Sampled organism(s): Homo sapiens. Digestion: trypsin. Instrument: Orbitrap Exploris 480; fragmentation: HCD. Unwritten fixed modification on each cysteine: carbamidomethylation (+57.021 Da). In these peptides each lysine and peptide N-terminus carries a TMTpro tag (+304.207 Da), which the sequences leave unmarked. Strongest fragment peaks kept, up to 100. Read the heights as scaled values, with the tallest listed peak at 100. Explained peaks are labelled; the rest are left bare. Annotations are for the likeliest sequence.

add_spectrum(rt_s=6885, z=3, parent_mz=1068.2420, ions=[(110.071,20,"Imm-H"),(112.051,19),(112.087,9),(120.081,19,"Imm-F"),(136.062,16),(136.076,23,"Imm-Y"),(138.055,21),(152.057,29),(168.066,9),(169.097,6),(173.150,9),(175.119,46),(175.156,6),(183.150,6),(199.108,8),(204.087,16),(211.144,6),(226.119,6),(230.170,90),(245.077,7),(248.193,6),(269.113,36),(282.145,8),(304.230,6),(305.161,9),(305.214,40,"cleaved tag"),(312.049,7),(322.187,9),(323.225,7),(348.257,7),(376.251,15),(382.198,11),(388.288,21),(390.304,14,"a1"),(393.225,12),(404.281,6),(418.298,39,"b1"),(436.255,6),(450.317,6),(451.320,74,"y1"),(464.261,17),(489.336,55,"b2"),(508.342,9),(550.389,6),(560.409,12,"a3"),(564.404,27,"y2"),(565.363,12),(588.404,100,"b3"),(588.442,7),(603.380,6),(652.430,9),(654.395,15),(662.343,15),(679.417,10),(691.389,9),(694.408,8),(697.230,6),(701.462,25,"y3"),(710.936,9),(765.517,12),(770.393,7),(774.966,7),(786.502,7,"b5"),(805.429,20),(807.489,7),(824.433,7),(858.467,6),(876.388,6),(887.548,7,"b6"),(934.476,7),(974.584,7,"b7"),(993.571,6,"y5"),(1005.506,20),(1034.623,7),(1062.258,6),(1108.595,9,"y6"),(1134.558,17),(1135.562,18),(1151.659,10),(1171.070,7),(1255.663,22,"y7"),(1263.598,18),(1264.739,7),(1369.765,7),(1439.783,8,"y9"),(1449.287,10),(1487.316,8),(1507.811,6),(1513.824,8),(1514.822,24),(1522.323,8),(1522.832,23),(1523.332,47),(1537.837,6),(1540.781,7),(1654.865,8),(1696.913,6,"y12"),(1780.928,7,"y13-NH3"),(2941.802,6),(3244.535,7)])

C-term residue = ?
Lysine, i.e. K.

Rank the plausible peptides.
IAVPTTSGTGSETTGVAIFDYEHLK - 99%

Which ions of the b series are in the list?
b1, b2, b3, b5, b6 and b7.

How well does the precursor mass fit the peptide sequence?
From the calculated m/z, 1068.2424, an error of -0.4 ppm follows.

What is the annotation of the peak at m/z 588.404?
The peak at m/z 588.404 is assigned to b3, which represents the first 3 residues (IAV), charge 1+.